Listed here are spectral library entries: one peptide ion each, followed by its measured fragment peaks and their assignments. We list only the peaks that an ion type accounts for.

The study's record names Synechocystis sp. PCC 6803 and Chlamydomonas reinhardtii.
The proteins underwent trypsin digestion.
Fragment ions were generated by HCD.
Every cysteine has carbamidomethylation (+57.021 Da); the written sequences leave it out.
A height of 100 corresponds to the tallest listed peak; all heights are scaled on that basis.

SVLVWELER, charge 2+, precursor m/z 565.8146
'732.36','100' [y5]
'159.11','73' [a2]
'944.52','64' [y7]
'831.43','60' [y6]
'187.11','51' [b2]
'300.19','30' [b3]
'175.12','17' [y1]
'546.29','13' [y4]
'417.25','8' [y3]
'159.09','7' [immonium W]
'528.28','5' [y4-H2O]
Certainty: confident

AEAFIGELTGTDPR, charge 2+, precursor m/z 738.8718
'272.17','100' [y2]
'945.46','42' [y9]
'272.12','34' [b3]
'201.09','24' [b2]
'1058.54','18' [y10]
'419.19','12' [b4]
'759.40','10' [y7]
'391.20','10' [a4]
'175.12','8' [y1]
'646.31','7' [y6]
'120.08','6' [immonium F]
'1205.62','4' [y11]
'219.11','4' [internal AF]
'173.09','4' [a2]
'191.12','3' [internal AF-CO]
'300.15','3' [internal IGE]
'348.15','3' [internal EAF]
Certainty: confident

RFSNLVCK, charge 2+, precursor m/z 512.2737
'618.33','100' [b5]
'717.40','87' [b6]
'307.14','84' [y2]
'689.41','76' [a6]
'505.25','44' [b4]
'590.34','38' [a5]
'147.11','29' [y1]
'207.11','29' [internal FS-CO]
'133.04','29' [immonium C(cam)]
'129.10','28' [y1-H2O]
'130.09','25' [y1-NH3]
'859.42','17' [b7-H2O]
'877.43','16' [b7]
'849.44','13' [a7]
'290.12','12' [y2-NH3]
'289.13','9' [y2-H2O]
'235.11','8' [internal FS]
Certainty: probable